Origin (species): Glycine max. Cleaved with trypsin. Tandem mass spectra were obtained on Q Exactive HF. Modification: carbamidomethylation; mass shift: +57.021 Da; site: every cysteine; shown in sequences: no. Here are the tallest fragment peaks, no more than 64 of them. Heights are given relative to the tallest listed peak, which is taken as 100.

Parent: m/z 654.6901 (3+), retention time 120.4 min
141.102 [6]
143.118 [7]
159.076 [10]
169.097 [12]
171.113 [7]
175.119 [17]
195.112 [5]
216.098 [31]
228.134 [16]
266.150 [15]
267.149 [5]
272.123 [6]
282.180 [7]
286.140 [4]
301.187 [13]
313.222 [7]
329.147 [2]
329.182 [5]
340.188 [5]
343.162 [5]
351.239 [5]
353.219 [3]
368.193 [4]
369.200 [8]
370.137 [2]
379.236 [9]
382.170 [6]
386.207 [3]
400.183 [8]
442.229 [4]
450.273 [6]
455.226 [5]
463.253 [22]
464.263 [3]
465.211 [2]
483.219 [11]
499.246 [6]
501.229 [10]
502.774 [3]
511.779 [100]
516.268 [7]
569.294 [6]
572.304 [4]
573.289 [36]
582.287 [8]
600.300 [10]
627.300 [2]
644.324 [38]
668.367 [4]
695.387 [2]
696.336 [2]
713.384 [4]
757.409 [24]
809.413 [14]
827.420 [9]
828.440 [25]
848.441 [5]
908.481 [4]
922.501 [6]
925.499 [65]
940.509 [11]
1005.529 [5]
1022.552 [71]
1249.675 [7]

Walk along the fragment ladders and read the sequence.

Charge 3+ and m/z 654.6901 put the neutral mass of the precursor at 1961.048 Da.

y series, reading in from the C-terminus, initial value water plus a proton (19.018):
y1 175.119: +156.101 = R
y3 369.200: +194.081 = possibly G + H (order not shown)
y4 516.268: +147.068 = F
y5 573.289: +57.021 = G
y6 644.324: +71.035 = A
y7 757.409: +113.085 = L/I
y8 828.440: +71.031 = A
y9 925.499: +97.059 = P
y10 1022.552: +97.053 = P
y? 1249.675: +227.123 = possibly A + R, or L/I + N, or Q + V (order not shown)
Step from the final y ion to the whole peptide (MH+): 712.38 = a gap (residues unknown)

b series read N-terminus first; origin at a proton (1.007):
b2 159.076: +158.069 = possibly A + S, or G + T (order not shown)
b3 216.098: +57.022 = G
b4 329.182: +113.084 = L/I
b5 386.207: +57.025 = G
b6 501.229: +115.022 = D
b7 600.300: +99.071 = V
b8 713.384: +113.084 = L/I
b? 827.420: +114.036 = a mass that would fit N, or G + G
b? 940.509: +113.089 = L/I

These steps get as far as [158.069]GLGDVL[114.036]LPPALAGF[194.081]R, leaving the gaps open. L = Leu or Ile.

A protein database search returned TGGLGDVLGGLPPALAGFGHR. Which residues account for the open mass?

TG weighs 158.069, for the gap of 158.069.
GG weighs 114.043, for the gap of 114.036.
GH weighs 194.080, for the gap of 194.081.
Whole peptide: calculated 1961.048 Da, measured 1961.048.

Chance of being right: 99%
Peak assignments: 175.12 -> y1 | 369.20 -> y3 | 516.27 -> y4 | 573.29 -> y5 | 644.32 -> y6 | 757.41 -> y7 | 828.44 -> y8 | 925.50 -> y9 | 463.25 -> y9++ | 1022.55 -> y10 | 511.78 -> y10++ | 1249.68 -> y13 | 159.08 -> b2 | 216.10 -> b3 | 329.18 -> b4 | 386.21 -> b5 | 501.23 -> b6 | 600.30 -> b7 | 713.38 -> b8 | 827.42 -> b10 | 940.51 -> b11 | 499.25 -> y4-NH3 | 627.30 -> y6-NH3 | 908.48 -> y9-NH3 | 1005.53 -> y10-NH3 | 368.19 -> b5-H2O | 483.22 -> b6-H2O | 582.29 -> b7-H2O | 809.41 -> b10-H2O | 922.50 -> b11-H2O | 301.19 -> a4 | 572.30 -> a7 | 141.10 -> internal-PA-CO | 143.12 -> internal-GL-CO | 169.10 -> internal-PA | 171.11 -> internal-GL | 195.11 -> internal-PP | 228.13 -> internal-GGL | 266.15 -> internal-PPA | 272.12 -> internal-GDV | 282.18 -> internal-PAL | 286.14 -> internal-LGD | 343.16 -> internal-GLGD | 353.22 -> internal-PALA | 379.24 -> internal-LPPA | 450.27 -> internal-PPALA